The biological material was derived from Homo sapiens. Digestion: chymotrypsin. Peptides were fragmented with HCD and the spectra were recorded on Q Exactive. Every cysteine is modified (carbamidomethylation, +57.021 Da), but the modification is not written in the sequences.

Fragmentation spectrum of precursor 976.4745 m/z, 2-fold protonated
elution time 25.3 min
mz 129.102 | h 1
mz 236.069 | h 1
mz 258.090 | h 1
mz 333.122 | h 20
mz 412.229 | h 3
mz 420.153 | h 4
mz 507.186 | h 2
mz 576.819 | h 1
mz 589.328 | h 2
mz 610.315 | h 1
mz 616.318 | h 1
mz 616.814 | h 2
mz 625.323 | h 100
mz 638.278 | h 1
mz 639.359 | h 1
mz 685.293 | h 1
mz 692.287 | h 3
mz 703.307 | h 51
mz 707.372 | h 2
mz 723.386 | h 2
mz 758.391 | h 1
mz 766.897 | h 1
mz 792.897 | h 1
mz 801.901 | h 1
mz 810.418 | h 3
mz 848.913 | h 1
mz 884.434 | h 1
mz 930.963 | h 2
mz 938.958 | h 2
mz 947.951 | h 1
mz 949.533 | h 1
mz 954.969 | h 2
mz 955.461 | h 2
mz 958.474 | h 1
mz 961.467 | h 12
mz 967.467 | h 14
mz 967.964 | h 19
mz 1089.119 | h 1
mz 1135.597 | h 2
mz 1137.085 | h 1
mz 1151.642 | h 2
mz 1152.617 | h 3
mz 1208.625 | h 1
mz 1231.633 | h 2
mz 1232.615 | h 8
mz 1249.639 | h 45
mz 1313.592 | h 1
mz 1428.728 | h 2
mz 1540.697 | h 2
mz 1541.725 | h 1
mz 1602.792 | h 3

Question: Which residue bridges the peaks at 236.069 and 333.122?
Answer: That is a gap of 97.053, so it matches proline (P) (residue mass 97.053).

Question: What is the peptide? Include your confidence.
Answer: SPARGVAGPRGQDPVSSPCG
Assignment confidence: secure
Other candidates: n/a

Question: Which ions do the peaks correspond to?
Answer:
ion	m/z
y2	236.069
int. PC	258.090
y3	333.122
b4	412.229
y4	420.153
y5	507.186
b13-H2O^2+	616.318
b13-NH3^2+	616.814
b13^2+	625.323
b7	639.359
y7-H2O	685.293
y7	703.307
b15^2+	723.386
b16-NH3^2+	758.391
b16^2+	766.897
b17-NH3^2+	801.901
b17^2+	810.418
y17^2+	848.913
y18^2+	884.434
b19^2+	938.958
b10	949.533
p-H2O^2+	967.467
p-NH3^2+	967.964
b13-H2O	1231.633
b13-NH3	1232.615
b13	1249.639
y13	1313.592
b15-NH3	1428.728
y16	1540.697
b17-NH3	1602.792

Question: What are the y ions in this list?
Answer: y2, y3, y4, y5, y7, y13, y16, y17 and y18.

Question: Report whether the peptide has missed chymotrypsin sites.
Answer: Zero.

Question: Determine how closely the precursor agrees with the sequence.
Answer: The expected m/z is 976.4738, making the error +0.7 ppm.

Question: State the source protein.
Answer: Chloride channel CLIC-like protein 1 (CLCC1, Q96S66), residues 532 to 551.